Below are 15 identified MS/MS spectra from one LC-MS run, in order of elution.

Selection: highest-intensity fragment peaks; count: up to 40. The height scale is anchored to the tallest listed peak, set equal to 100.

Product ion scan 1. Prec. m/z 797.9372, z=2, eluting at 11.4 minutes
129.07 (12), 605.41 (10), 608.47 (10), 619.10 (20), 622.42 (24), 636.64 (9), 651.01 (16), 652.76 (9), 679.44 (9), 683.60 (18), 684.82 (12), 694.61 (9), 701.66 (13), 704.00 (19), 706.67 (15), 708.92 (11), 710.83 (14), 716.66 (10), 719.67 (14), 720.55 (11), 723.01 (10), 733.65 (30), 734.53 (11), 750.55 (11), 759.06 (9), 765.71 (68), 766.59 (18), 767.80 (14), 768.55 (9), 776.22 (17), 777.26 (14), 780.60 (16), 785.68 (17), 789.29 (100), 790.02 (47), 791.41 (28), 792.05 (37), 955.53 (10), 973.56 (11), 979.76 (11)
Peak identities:
622.42	y5
750.55	y6 +Q
979.76	y8 +TK
619.10	y10++ +QE
683.60	y11++ +E
973.56	b8
605.41	y5-NH3
955.53	b8-H2O
789.29	p-H2O++
Leading candidate: KTEQETKQPPRPR - 99%
Mods: none
Monoisotopic mass: 1593.8587 Da
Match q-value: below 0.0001

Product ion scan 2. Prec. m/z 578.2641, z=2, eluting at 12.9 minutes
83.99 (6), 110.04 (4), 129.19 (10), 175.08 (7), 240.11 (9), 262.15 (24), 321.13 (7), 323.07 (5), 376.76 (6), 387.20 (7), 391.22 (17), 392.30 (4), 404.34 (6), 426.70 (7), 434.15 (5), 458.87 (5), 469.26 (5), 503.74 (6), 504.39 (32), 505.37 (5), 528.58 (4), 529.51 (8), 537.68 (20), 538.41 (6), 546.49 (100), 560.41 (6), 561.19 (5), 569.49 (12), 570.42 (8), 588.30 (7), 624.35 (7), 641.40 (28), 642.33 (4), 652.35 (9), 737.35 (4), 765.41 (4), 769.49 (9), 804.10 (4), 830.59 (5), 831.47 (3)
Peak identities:
175.08	y1 +R
262.15	y2 +S
391.22	y3 +E
504.39	y4 +L
641.40	y5 +H
769.49	y6 +Q
458.87	y7++ +M[Oxidation]
240.11	b2 +[Gln->pyro-Glu]-QQ
387.20	b3 +M[Oxidation]
652.35	b5 +QH
765.41	b6 +L
737.35	a6
569.49	p-H2O++
110.04	immonium H
392.30	y3 M+1
505.37	y4 M+1
642.33	y5 M+1
Leading candidate: [Gln->pyro-Glu]-QQM[Oxidation]QHLESR - 99%
Mods: cyclisation to pyroglutamate on the N-terminus and oxidation on M3
Monoisotopic mass: 1154.5139 Da
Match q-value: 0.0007

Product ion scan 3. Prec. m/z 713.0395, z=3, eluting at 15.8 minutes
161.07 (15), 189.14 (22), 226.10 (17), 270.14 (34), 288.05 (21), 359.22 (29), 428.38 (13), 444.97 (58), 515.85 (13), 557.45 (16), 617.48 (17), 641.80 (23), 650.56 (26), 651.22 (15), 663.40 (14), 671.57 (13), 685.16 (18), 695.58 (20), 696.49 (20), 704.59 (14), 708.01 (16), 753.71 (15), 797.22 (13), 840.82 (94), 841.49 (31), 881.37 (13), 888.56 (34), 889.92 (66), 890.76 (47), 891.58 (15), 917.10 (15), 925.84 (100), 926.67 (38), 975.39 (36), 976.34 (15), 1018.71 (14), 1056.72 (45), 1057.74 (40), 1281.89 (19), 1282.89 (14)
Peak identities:
663.40	y6
888.56	y8 +PQ
444.97	y8++
1056.72	y10 +PA
1281.89	y12 +PK
641.80	y12++
685.16	y13++ +S
753.71	y14++ +H
797.22	y15++ +S
840.82	y16++ +S
889.92	y17++ +V
925.84	y18++ +A
975.39	y19++ +V
650.56	y19+++
1018.71	y20++ +S
189.14	b2 +TS
288.05	b3 +V
359.22	b4 +A
270.14	b3-H2O
161.07	a2
881.37	y17-H2O++ or y17-NH3++
1282.89	y12 M+1
Leading candidate: TSVAVSSHSPKPAPQSQSSVR - 99%
Mods: none
Monoisotopic mass: 2136.0923 Da
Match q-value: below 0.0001

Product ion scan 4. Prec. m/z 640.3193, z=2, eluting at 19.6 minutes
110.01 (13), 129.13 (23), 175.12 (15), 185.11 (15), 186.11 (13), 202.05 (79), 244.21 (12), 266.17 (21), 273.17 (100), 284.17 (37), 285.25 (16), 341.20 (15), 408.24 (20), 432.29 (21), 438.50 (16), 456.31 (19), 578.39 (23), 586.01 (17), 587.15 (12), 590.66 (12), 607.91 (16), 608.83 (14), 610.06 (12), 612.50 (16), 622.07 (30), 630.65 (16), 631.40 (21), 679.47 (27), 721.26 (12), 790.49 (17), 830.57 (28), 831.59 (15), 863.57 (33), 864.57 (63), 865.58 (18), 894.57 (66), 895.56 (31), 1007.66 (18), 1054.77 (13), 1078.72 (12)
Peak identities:
408.24	y3 +M[Oxidation]NK
578.39	y5 +GI
679.47	y6 +T
894.57	y8 +SQ
1007.66	y9 +L
1078.72	y10 +A
202.05	b2 +SN
273.17	b3 +A
129.13	y1-H2O
244.21	y2-NH3
790.49	y7-NH3
185.11	b2-NH3
456.31	b5-NH3
631.40	p-H2O++
895.56	y8 M+1
Leading candidate: SNALSQTGIM[Oxidation]NK - 99%
Mods: oxidation on M10
Monoisotopic mass: 1278.6238 Da
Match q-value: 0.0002

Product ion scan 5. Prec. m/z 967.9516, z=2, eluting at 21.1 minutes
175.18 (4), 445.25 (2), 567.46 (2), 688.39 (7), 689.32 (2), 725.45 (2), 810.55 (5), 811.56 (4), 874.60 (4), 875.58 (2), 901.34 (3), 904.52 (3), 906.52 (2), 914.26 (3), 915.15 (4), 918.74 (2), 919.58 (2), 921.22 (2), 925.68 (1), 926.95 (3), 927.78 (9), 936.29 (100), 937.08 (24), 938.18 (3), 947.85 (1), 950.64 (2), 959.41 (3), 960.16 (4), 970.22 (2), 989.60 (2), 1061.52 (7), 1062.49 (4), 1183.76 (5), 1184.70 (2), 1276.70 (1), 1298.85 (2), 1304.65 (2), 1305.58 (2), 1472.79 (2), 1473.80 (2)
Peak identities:
874.60	y8
445.25	b4
688.39	b6 +QD
1061.52	b10
1304.65	b13 +ATA
689.32	b6 M+1
875.58	y8 M+1
1062.49	b10 M+1
1305.58	b13 M+1
Leading candidate: SSNRQDSGNDATAPVM[Oxidation]LR - 90%
Mods: oxidation on M16
Monoisotopic mass: 1933.8912 Da
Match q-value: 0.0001

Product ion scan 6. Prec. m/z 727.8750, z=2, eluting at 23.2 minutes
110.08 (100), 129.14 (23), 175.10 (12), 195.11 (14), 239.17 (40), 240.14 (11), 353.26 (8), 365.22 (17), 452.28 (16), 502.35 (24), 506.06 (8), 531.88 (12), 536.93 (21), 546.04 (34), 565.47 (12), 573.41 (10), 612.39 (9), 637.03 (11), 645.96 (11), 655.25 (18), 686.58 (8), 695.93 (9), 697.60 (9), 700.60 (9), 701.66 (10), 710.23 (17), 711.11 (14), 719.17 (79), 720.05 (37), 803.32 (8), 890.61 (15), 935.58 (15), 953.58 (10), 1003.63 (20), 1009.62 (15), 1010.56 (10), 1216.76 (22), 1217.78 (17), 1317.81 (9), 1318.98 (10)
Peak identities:
365.22	y3 +MSK
502.35	y4 +H
890.61	y8
1003.63	y9 +L
1216.76	y11 +NV
1317.81	y12 +T
239.17	b2 +HT
353.26	b3 +N
452.28	b4 +V
565.47	b5 +L
953.58	b9
546.04	b10++ +H
129.14	y1-H2O
935.58	b9-H2O
719.17	p-H2O++
1217.78	y11 M+1
Leading candidate: HTNVLSTSLHMSK - 99%
Mods: none
Monoisotopic mass: 1453.7347 Da
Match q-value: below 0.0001

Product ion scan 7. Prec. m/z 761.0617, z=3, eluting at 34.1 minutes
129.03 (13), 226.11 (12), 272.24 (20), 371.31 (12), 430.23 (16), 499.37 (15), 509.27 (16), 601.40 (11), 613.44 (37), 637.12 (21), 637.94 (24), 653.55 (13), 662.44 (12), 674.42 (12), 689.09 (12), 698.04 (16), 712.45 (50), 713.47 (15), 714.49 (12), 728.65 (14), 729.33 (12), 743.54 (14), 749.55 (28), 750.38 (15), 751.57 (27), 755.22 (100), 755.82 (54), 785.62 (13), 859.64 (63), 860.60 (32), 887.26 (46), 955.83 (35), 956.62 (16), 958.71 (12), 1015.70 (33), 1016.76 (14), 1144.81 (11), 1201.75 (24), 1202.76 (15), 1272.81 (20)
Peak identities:
272.24	y2 +PR
371.31	y3 +V
499.37	y4 +K
613.44	y5 +N
712.45	y6 +V
859.64	y7 +F
430.23	y7++
958.71	y8 +V
1015.70	y9 +G
1144.81	y10 +E
1201.75	y11 +G
601.40	y11++
1272.81	y12 +A
637.12	y12++
887.26	y17++
955.83	y18++ +H
509.27	b4
662.44	b13++
785.62	b15++ +VF
226.11	b2-H2O
653.55	b13-H2O++
755.22	p-H2O+++
713.47	y6 M+1
860.60	y7 M+1
1016.76	y9 M+1
1202.76	y11 M+1
Leading candidate: ENQHGSDKLAGEGVFVNKVPR - 99%
Mods: none
Monoisotopic mass: 2280.1611 Da
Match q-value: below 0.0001

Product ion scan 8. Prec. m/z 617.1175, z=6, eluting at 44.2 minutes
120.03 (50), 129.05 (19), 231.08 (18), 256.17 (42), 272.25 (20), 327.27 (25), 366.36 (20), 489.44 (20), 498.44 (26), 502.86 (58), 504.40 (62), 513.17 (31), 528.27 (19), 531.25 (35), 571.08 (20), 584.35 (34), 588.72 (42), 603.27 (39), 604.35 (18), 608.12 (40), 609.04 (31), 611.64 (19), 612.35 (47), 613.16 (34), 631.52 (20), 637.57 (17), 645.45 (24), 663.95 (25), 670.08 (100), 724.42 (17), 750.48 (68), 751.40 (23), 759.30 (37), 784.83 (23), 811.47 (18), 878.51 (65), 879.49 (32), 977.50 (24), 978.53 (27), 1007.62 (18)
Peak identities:
528.27	y4
724.42	y6 +PV
811.47	y7 +S
1007.62	y9 +PV
504.40	y9++
637.57	y17+++
513.17	b4
612.35	b5 +V
759.30	b6 +F
120.03	immonium F
Leading candidate: FLHDVFDDDNEDDNPSNTKQESKPVSPVHTDR - 90%
Mods: none
Monoisotopic mass: 3696.6564 Da
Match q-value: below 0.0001

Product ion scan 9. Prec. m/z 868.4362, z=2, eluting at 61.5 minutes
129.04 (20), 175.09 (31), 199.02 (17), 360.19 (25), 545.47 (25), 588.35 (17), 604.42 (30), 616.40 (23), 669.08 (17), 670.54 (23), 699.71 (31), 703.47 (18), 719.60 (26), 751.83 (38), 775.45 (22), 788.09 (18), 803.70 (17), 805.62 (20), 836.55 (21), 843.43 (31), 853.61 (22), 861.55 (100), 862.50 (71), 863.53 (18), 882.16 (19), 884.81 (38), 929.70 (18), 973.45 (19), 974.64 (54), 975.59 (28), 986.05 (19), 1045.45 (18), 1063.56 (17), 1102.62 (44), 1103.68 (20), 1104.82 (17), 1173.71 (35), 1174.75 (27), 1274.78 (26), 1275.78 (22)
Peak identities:
175.09	y1 +R
360.19	y3 +AN
604.42	y5 +LM
703.47	y6 +V
861.55	y8 +GT
974.64	y9 +L
1102.62	y10 +Q
1173.71	y11 +A
1274.78	y12 +T
616.40	b7-H2O
862.50	y8 M+1
975.59	y9 M+1
1103.68	y10 M+1
1174.75	y11 M+1
1275.78	y12 M+1
Leading candidate: STSGETAQLGTVLMANR - 99%
Mods: none
Monoisotopic mass: 1734.8570 Da
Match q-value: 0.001

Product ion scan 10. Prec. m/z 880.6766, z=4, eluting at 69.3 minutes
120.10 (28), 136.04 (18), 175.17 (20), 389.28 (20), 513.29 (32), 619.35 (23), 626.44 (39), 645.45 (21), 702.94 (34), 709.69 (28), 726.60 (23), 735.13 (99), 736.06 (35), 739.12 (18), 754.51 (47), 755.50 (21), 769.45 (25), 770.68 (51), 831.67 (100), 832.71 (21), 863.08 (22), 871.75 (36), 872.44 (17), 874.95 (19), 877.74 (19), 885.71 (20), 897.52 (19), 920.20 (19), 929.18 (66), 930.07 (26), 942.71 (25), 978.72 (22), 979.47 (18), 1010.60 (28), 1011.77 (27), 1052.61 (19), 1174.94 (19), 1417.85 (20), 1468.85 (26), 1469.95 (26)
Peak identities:
1468.85	y12
735.13	y12++
770.68	y13++ +A
885.71	y15++ +TE
929.18	y16++ +S
978.72	y17++ +V
513.29	b4
626.44	b5 +I
754.51	b6 +Q
1010.60	b8 +QQ
1417.85	b11 +YDE
709.69	b11++
897.52	y7-H2O
920.20	y16-H2O++
120.10	immonium F
136.04	immonium Y
755.50	b6 M+1
1469.95	y12 M+1
Leading candidate: LRQDIQQQYDEFVSTEAPLQQSM[Oxidation]QHELNK - 90%
Mods: oxidation on M23
Monoisotopic mass: 3518.6736 Da
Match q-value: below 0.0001

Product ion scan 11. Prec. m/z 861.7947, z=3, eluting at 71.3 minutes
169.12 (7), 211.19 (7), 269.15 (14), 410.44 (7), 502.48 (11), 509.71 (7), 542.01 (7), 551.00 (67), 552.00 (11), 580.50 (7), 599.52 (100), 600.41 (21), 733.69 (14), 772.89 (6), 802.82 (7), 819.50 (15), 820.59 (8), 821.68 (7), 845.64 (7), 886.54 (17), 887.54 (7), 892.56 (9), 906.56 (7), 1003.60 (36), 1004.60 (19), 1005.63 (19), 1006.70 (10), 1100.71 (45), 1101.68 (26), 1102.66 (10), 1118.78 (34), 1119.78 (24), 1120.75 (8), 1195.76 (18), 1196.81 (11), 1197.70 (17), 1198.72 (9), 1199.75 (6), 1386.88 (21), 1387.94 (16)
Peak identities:
819.50	y7
410.44	y7++
906.56	y8 +S
1003.60	y9 +P
502.48	y9++
1100.71	y10 +P
551.00	y10++
1197.70	y11 +P
892.56	b9
1005.63	b10 +L
1118.78	b11 +L
1386.88	b14 +PGN
169.12	b2-H2O
599.52	y11++ or b12-H2O++
733.69	y14++ or b15-H2O++
820.59	y7 M+1
1004.60	y9 M+1
1006.70	b10 M+1
1101.68	y10 M+1
1198.72	y11 M+1
1387.94	b14 M+1
Leading candidate: VSSPVLTHALLPGNPPPSPYNVNGR - 90%
Mods: none
Monoisotopic mass: 2582.3605 Da
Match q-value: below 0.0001

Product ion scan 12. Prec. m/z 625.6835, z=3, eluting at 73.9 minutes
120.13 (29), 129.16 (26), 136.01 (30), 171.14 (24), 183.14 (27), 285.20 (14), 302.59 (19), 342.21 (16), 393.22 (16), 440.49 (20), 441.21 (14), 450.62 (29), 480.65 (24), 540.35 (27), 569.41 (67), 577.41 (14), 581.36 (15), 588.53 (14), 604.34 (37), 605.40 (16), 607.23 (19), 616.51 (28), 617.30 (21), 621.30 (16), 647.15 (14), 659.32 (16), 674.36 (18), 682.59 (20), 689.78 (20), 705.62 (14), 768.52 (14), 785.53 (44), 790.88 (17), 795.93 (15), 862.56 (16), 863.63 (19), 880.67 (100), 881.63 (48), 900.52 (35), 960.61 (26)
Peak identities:
569.41	y5
682.59	y6 +L
880.67	y8 +PT
674.36	y12++
171.14	b2 +VA
785.53	b8
863.63	y8-NH3
768.52	b8-NH3
588.53	b12-H2O++
881.63	y8 M+1
Leading candidate: VAATGQEQPLPTLPSLPR - 90%
Mods: none
Monoisotopic mass: 1874.0262 Da
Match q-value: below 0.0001

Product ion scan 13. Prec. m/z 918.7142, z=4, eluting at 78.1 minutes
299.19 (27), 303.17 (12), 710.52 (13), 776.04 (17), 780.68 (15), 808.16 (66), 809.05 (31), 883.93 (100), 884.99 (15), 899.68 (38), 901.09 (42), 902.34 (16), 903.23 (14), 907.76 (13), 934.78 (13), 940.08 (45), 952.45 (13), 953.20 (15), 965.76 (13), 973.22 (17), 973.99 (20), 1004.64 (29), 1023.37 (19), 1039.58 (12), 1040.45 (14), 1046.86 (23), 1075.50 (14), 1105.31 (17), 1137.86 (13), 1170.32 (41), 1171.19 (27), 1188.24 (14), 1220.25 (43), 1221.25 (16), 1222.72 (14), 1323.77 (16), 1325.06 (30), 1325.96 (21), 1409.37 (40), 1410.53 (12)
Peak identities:
303.17	y2 +KR
808.16	y14++
901.09	y16++ +AD
1046.86	y18++ +YQ
1170.32	y20++ +SC[Carbamidomethyl]
780.68	y20+++
1325.06	y23++ +PIV
973.22	y26+++ +TPA
299.19	b3 +GLQ
1323.77	b25-H2O++
Leading candidate: GLQITLETPAPIVSC[Carbamidomethyl]YQADPARPGQC[Carbamidomethyl]LAVDM[Oxidation]KR - 90%
Mods: carbamidomethylation on C15, carbamidomethylation on C26 and oxidation on M31
Monoisotopic mass: 3670.8270 Da
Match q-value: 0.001

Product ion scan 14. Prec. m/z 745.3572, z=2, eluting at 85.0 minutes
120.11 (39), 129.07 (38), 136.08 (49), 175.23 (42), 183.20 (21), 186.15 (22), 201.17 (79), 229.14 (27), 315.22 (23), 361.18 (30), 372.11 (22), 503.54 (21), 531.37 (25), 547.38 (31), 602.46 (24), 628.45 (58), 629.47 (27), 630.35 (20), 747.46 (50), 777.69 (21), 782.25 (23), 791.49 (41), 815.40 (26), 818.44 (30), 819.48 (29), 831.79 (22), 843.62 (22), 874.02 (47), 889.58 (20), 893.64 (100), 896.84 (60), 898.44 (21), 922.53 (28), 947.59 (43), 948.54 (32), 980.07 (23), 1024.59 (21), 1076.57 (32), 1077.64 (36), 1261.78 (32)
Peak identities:
175.23	y1 +R
361.18	y2 +W
547.38	y3 +W
747.46	y5 +SL
818.44	y6 +A
947.59	y7 +E
1076.57	y8 +E
1261.78	y10 +GQ
229.14	b2 +DL
201.17	a2
948.54	y7 M+1
Leading candidate: DLGQEEASLWWR - 99%
Mods: none
Monoisotopic mass: 1488.6997 Da
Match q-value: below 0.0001

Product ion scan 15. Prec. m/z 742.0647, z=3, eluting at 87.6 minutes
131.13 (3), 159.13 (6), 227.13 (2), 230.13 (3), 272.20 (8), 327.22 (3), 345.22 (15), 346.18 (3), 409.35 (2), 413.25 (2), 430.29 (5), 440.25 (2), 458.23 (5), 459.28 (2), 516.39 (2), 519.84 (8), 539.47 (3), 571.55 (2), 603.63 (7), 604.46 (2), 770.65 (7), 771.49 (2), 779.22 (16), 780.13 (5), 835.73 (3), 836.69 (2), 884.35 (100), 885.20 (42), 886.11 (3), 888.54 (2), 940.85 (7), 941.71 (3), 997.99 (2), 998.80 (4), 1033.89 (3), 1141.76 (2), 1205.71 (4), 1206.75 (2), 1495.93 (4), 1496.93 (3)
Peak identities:
272.20	y2 +PR
539.47	y8++
779.22	y13++
519.84	y13+++
835.73	y14++ +L
884.35	y15++ +P
997.99	y17++ +DI
159.13	b2 +SA
230.13	b3 +A
345.22	b4 +D
458.23	b5 +I
327.22	b4-H2O
440.25	b5-H2O
1495.93	b15-H2O
131.13	a2
430.29	a5
459.28	b5 M+1
1496.93	b15-H2O M+1
Leading candidate: SAADIPLPPVADRLPFYEPR - 90%
Mods: none
Monoisotopic mass: 2223.1688 Da
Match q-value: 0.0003

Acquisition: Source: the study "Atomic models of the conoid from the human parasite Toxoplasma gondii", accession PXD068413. Sample: Toxoplasma gondii. Proteins were subjected to digestion with trypsin. Data acquired on Orbitrap Eclipse. Fragment masses are of low resolution, good to about 0.5 m/z.